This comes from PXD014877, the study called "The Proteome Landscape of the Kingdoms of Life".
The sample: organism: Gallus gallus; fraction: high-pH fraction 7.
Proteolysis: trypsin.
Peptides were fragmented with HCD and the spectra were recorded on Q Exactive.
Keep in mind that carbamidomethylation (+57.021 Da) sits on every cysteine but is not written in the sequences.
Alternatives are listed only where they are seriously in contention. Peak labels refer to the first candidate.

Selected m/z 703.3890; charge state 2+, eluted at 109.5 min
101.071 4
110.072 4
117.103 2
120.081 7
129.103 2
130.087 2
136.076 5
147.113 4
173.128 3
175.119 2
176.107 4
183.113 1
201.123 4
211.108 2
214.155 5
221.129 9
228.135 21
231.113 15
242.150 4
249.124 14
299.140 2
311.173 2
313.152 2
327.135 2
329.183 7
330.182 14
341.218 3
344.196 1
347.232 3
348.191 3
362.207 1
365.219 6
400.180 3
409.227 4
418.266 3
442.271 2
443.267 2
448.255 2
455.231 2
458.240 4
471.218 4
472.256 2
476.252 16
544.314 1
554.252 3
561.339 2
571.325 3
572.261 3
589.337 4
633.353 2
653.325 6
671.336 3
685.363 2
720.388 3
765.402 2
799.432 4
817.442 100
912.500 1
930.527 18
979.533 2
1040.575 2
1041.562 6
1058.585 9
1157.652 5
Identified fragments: 147.113 is y1 +K | 347.232 is y3 +TV | 418.266 is y4 +A | 633.353 is y6 +SQ | 720.388 is y7 +S | 817.442 is y8 +P | 409.227 is y8^2+ | 930.527 is y9 +I | 1058.585 is y10 +Q | 1157.652 is y11 +V | 249.124 is b2 +FT | 348.191 is b3 +V | 476.252 is b4 +Q | 589.337 is b5 +I | 129.103 is y1-H2O | 130.087 is y1-NH3 | 799.432 is y8-H2O | 1040.575 is y10-H2O | 1041.562 is y10-NH3 | 231.113 is b2-H2O | 330.182 is b3-H2O | 458.240 is b4-H2O | 571.325 is b5-H2O | 221.129 is a2 | 448.255 is a4 | 561.339 is a5 | 173.128 is internal-TV-CO | 183.113 is internal-TV-H2O | 201.123 is internal-TV | 214.155 is internal-QI-CO | 228.135 is internal-VQ | 242.150 is internal-QI | 311.173 is internal-TVQ-H2O | 329.183 is internal-TVQ | 341.218 is internal-VQI | 400.180 is internal-PSSQ | 471.218 is internal-PSSQA | 101.071 is imm. Q | 120.081 is imm. F
Plausible peptides:
1. FTVQIPSSQATVK (99%)
Mods: none
Formula: C63H104N16O20
Precursor error: +1.5 ppm
Explained intensity: 83%
Bond coverage: 9 of 12
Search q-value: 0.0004
Organism: Gallus gallus
Order not shown by the fragments: F1-T2, S8-Q9, T11-V12